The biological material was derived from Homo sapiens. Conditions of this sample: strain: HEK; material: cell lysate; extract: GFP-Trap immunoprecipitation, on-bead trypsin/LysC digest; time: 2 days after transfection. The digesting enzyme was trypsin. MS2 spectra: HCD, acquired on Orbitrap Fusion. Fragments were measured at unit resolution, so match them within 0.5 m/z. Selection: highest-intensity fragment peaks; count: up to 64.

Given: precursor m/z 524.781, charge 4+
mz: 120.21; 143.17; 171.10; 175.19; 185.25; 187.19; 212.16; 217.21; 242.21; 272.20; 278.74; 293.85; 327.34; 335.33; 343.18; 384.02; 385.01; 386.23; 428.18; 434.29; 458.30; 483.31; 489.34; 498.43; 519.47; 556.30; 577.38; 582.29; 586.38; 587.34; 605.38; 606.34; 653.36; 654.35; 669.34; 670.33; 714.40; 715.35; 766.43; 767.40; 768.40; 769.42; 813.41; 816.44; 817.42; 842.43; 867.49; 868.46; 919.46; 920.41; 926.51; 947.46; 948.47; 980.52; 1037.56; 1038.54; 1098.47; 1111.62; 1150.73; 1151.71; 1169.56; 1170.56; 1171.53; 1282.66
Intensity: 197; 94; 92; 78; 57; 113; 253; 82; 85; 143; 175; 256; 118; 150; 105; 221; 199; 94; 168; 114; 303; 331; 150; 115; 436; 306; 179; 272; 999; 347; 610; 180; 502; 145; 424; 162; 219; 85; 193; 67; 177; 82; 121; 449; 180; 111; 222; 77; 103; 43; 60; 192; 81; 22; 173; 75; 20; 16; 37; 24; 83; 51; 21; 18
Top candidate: SLAAGVWEYPPNPKSRAPR, high, 95%
Molecular formula: C95H146N28O26
Theoretical neutral mass: 2095.0963 Da
Intensity explained: 23%
Protein match: Vasculin (GPBP1, Q86WP2)
Location: 153-171
Residues whose order the peaks leave open: S1-E8, P10-P13, S15-P18
Identified fragments: y1 +R (175.19) | y5 (586.38) | y5++ (293.85) | y6 +K (714.40) | y11 (1282.66) | b9++ (489.34) | b11-H2O++ (577.38) | y2 or b3 (272.20) | y3 or b4 (343.18) | y5 13C (587.34) | y6 13C (715.35)